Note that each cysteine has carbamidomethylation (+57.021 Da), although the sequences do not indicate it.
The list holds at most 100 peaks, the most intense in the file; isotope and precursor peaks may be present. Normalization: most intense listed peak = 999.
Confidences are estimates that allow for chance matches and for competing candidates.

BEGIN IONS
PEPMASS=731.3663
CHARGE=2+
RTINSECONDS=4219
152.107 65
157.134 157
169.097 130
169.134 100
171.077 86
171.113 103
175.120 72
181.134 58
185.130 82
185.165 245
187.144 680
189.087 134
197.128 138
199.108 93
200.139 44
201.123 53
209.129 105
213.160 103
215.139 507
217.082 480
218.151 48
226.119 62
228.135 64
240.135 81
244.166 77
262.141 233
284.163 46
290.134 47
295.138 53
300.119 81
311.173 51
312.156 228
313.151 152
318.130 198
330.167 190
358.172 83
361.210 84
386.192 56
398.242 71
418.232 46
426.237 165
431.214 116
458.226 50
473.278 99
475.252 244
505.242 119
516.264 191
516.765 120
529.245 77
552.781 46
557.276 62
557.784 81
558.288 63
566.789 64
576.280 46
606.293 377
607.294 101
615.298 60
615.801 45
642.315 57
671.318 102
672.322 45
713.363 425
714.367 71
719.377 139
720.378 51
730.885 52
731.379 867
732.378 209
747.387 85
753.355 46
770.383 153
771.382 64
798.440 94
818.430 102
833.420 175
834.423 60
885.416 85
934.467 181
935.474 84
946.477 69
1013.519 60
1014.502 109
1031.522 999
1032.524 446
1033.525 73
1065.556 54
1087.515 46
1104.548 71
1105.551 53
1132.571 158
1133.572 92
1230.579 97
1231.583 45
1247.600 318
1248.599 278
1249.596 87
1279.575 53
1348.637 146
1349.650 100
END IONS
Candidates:
1) ITDTPTNIMNVDK (0.99)
Elemental formula: C61H104N16O23S
Precursor mass error: -0.0 ppm
Explained intensity: 65%
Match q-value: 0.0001
Order not shown by the fragments: D12-K13
Peak assignments: y9 (1031.522) | a2 (187.144) | b2 (215.139) | internal TD (217.082) | y9 iso1 (1032.524) | y5 (606.293) | y11 (1247.600) | y11 iso1 (1248.599) | y4 (475.252) | y2 (262.141) | b3-H2O (312.156) | internal TDT (318.130) | y9(2+) (516.264) | b3 (330.167) | y8 (934.467) | y7 (833.420) | internal PTNI (426.237) | y10 (1132.571) | internal PTN (313.151) | y12 (1348.637) | y6 (719.377) | b2-H2O (197.128) | internal TD-CO (189.087) | y9(2+) iso1 (516.765) | b4 (431.214) | y9-NH3 (1014.502) | internal TP-CO (171.113) | internal PTNIMN (671.318) | y5 iso1 (607.294) | y12 iso1 (1349.650) | y11-NH3 (1230.579) | internal TP (199.108) | y10 iso1 (1133.572) | y11 iso2 (1249.596) | y8 iso1 (935.474) | y3 (361.210) | internal TDT-H2O (300.119) | y10-H2O(2+) (557.784) | y9 iso2 (1033.525) | y10(2+) (566.789) | internal NI (228.135) | y10-H2O(2+) iso1 (558.288) | internal PTNIM (557.276) | y11-H2O(2+) (615.298) | y9-H2O (1013.519) | y7 iso1 (834.423) | internal PTN-H2O (295.138) | y6 iso1 (720.378) | y4-NH3 (458.226) | y11-H2O(2+) iso1 (615.801) | y11-NH3 iso1 (1231.583) | internal PTNIMN iso1 (672.322) | internal NI-CO (200.139)

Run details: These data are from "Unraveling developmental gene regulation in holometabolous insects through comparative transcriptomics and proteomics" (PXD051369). Organism(s): Bombyx mori. The sample: material: whole animal; time: egg, freshly laid (white); stage: egg. Peptides were generated by digestion with trypsin. Which instrument and fragmentation? Orbitrap Exploris 480 and HCD.